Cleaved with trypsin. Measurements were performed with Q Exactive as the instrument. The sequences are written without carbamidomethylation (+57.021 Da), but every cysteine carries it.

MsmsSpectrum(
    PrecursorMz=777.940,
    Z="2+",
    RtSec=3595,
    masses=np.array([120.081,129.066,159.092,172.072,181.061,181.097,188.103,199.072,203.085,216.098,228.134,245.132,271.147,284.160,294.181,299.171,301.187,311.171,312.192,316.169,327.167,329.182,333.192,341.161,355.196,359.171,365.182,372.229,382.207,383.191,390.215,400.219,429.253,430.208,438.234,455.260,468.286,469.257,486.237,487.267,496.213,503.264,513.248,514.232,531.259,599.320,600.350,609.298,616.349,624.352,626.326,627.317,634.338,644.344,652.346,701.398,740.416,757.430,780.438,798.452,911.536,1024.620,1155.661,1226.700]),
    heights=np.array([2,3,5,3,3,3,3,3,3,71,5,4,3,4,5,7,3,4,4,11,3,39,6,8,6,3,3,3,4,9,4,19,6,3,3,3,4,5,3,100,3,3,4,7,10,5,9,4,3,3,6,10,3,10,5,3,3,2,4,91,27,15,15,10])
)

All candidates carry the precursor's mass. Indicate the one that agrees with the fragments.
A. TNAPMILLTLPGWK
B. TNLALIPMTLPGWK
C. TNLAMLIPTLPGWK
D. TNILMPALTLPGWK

Answer: C

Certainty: near certain
Marked peaks: {"y2+": 333.192, "y3+": 390.215, "y4+": 487.267, "y5+": 600.350, "y6+": 701.398, "y7+": 798.452, "y8+": 911.536, "y9+": 1024.620, "y10+": 1155.661, "y11+": 1226.700, "b2+": 216.098, "b3+": 329.182, "b4+": 400.219, "b5+": 531.259, "b6+": 644.344, "b7+": 757.430, "y2-NH3+": 316.169, "y4-H2O+": 469.257, "y7-H2O+": 780.438, "b2-NH3+": 199.072, "b3-H2O+": 311.171, "b4-H2O+": 382.207, "b4-NH3+": 383.191, "b5-H2O+": 513.248, "b5-NH3+": 514.232, "b6-NH3+": 627.317, "a2+": 188.103, "a3+": 301.187, "a5+": 503.264, "a6+": 616.349, "internal AM": 203.085, "internal NL": 228.134, "internal ML": 245.132, "internal IPT-H2O": 294.181, "internal NLA": 299.171, "internal IPT": 312.192, "internal PGW": 341.161, "internal LAML": 429.253, "internal PTLPGW": 652.346, "imm(W)": 159.092}